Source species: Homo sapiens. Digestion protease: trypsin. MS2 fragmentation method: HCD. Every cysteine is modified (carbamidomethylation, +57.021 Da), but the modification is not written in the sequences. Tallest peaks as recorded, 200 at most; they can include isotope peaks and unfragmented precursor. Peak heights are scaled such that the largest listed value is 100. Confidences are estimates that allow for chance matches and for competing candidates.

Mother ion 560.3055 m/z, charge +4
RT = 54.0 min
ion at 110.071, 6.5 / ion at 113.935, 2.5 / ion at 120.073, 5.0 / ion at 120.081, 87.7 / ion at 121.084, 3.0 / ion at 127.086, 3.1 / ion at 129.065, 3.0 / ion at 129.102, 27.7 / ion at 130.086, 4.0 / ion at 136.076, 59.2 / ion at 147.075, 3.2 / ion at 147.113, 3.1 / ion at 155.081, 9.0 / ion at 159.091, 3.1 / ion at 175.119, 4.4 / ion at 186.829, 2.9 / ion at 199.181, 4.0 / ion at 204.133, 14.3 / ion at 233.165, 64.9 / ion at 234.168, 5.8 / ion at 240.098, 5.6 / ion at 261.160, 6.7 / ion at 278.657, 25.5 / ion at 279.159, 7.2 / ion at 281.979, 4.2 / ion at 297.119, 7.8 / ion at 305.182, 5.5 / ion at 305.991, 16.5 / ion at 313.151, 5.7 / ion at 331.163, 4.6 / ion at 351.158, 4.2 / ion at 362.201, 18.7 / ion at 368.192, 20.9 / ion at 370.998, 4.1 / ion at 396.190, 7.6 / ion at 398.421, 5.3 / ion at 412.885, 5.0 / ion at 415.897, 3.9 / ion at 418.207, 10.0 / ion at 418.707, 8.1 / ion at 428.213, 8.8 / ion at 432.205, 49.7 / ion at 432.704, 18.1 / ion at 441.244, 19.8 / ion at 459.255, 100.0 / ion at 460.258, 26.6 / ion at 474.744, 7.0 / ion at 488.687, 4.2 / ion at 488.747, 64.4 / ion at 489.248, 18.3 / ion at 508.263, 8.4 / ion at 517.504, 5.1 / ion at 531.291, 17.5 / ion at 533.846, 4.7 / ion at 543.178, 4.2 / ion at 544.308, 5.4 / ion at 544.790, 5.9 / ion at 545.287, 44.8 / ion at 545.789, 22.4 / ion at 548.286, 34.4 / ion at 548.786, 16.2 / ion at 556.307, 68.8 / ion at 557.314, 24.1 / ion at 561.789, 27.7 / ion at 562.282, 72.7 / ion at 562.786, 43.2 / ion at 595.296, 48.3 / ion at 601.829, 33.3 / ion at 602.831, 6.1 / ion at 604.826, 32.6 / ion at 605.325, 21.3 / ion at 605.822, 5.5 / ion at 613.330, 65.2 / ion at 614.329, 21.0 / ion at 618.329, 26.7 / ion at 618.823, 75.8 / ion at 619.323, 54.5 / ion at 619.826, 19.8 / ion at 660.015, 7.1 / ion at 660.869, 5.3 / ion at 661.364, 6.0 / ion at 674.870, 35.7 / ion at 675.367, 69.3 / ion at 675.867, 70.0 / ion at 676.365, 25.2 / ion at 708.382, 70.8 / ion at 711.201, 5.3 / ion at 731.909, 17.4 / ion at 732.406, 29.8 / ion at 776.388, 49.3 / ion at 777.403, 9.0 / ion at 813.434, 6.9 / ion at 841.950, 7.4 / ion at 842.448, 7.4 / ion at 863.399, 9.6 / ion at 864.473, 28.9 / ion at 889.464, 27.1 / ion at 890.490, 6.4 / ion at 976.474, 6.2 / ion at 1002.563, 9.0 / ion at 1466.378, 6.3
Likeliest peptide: FIN[Deamidated]EDRLPHLLLYGPPGTGK (prob. 0.99)
Chemical formula: C104H160N26O29 | Precursor error: +3.8 ppm | Explained intensity: 60% | Cleavages seen: 12 of 19 | Measured neutral mass: 2237.193 Da
Annotation: 110.071 is Imm-H, 120.081 is Imm-F, 121.084 is Imm-F 13C, 127.086 is internal GP-28, 129.102 is y1-18, 130.086 is y1-17, 136.076 is Imm-Y, 147.113 is y1, 155.081 is internal GP, 204.133 is y2, 233.165 is a2, 234.168 is a2 13C, 261.160 is b2, 278.657 is y6^2+, 279.159 is y6^2+ 13C, 305.182 is y3, 313.151 is internal PGTG, 362.201 is y4, 412.885 is b10^3+, 441.244 is y5-18, 459.255 is y5, 460.258 is y5 13C, 556.307 is y6, 557.314 is y6 13C, 562.282 is b9^2+, 562.786 is b9^2+ 13C, 613.330 is y7, 614.329 is y7 13C, 618.823 is b10^2+, 619.323 is b10^2+ 13C, 619.826 is b10^2+ 13C2, 660.015 is y18^3+, 675.367 is b11^2+, 675.867 is b11^2+ 13C, 676.365 is b11^2+ 13C2, 731.909 is b12^2+, 732.406 is b12^2+ 13C, 776.388 is y8, 813.434 is b13^2+, 841.950 is b14^2+, 842.448 is b14^2+ 13C, 889.464 is y9, 890.490 is b15^2+, 1002.563 is y10